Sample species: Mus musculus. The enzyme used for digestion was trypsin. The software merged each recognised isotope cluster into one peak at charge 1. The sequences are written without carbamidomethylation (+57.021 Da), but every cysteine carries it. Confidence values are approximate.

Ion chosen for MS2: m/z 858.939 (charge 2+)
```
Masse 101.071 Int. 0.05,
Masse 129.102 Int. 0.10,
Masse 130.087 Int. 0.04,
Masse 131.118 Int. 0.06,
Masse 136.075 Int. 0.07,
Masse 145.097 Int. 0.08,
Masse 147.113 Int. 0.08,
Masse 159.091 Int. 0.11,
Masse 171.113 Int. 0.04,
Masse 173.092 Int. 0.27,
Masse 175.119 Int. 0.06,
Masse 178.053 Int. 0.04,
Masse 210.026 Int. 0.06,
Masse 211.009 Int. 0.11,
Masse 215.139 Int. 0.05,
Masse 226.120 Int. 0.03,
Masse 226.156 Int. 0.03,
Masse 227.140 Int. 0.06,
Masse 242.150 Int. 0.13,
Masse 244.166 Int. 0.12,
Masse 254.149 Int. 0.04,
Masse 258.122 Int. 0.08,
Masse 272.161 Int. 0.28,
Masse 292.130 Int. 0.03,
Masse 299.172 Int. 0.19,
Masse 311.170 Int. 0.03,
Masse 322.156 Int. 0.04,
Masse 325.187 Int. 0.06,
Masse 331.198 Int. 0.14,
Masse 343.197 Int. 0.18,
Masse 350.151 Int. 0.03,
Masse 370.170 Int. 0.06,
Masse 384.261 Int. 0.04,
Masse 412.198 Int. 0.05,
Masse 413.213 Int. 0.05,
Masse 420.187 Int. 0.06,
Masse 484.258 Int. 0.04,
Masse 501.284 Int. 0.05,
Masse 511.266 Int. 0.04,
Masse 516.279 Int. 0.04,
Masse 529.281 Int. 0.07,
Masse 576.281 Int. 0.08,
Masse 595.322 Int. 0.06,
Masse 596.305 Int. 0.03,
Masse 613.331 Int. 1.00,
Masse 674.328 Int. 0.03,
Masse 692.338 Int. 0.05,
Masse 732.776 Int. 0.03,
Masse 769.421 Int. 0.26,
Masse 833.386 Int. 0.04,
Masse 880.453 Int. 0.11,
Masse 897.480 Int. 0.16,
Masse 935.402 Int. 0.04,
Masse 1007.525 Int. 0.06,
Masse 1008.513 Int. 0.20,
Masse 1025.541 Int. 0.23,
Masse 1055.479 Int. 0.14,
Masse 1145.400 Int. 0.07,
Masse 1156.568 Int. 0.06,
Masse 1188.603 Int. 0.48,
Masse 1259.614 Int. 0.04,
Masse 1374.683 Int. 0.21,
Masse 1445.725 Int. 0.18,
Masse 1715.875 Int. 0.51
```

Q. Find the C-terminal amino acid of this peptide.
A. Lysine, written K.

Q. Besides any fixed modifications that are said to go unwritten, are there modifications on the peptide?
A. Yes. Modification entry: formylation on K9.

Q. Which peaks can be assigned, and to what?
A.
- 147.113: y1
- 244.166: y2
- 331.198: y3
- 516.279: y5
- 613.331: y6
- 769.421: y7
- 897.480: y8
- 1025.541: y9
- 1188.603: y10
- 1374.683: y11
- 1445.725: y12
- 173.092: b2
- 272.161: b3
- 343.197: b4
- 529.281: b5
- 692.338: b6
- 129.102: y1-H2O
- 130.087: y1-NH3
- 226.156: y2-H2O
- 227.140: y2-NH3
- 595.322: y6-H2O
- 596.305: y6-NH3
- 880.453: y8-NH3
- 1007.525: y9-H2O
- 1008.513: y9-NH3
- 254.149: b3-H2O
- 325.187: b4-H2O
- 511.266: b5-H2O
- 674.328: b6-H2O
- 145.097: a2
- 501.284: a5
- 171.113: internal-AV
- 242.150: internal-AVA
- 258.122: internal-AW
- 292.130: internal-YQ
- 311.170: internal-K[+27.9949]PG
- 322.156: internal-WY-CO
- 350.151: internal-WY
- 370.170: internal-PGQS
- 413.213: internal-QQK[+27.9949]
- 420.187: internal-YQQ
- 576.281: internal-YQQK[+27.9949]
- 101.071: immonium Q
- 136.075: immonium Y
- 159.091: immonium W

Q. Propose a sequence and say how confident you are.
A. TAVAWYQQK[+27.9949]PGQSPK (confidence 90%)

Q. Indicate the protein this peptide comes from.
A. Immunoglobulin kappa variable 6-13 (Igkv6-13, A0A0G2JGY3), residues 55 to 69 (not unique: other genes encoding it, 3).